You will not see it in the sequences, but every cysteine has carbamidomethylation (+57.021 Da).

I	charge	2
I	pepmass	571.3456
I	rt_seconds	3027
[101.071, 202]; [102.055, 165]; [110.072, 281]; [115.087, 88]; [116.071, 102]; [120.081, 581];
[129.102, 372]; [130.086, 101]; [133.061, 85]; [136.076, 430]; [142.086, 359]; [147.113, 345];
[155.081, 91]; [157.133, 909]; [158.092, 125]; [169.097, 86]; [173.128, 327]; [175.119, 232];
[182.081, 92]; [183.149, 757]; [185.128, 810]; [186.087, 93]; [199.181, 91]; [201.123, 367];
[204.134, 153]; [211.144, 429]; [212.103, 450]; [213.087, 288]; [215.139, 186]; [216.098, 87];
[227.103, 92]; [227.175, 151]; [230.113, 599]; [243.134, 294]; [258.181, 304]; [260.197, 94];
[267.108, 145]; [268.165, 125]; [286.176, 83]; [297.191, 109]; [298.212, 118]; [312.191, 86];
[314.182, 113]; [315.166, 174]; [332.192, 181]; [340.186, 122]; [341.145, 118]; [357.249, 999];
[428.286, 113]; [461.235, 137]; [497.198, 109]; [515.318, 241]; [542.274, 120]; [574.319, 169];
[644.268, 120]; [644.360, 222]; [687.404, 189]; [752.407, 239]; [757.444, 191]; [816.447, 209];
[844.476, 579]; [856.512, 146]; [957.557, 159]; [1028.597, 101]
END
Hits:
- LAISLESAPLK: 99%
Mods: none
Formula: C52H92N12O16
Intensity explained: 35%
Bonds covered: 10 of 10
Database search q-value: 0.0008
Species: Synechococcus elongatus
Order not fixed by the main ion series: none
Ions assigned: y3 at 357.249, a2 at 157.133, b2 at 185.128, y8 at 844.476, y1-H2O at 129.102, y1 at 147.113, y5 at 515.318, y6 at 644.360, y7 at 757.444, imm E at 102.055, y9 at 957.557, b3 at 298.212, y4 at 428.286, y10 at 1028.597, y1-NH3 at 130.086, y2 at 260.197

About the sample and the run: organism=Synechococcus elongatus PCC 7942 = FACHB-805. Recorded for this sample: strain: PCC 7942; material: isolated thylakoid membranes; genotype: wild type; medium: BG11; treatment: growth light (40 µmol photons m-2 s-1); time: 14 days. The proteins had been digested by trypsin. The instrument used was Q Exactive.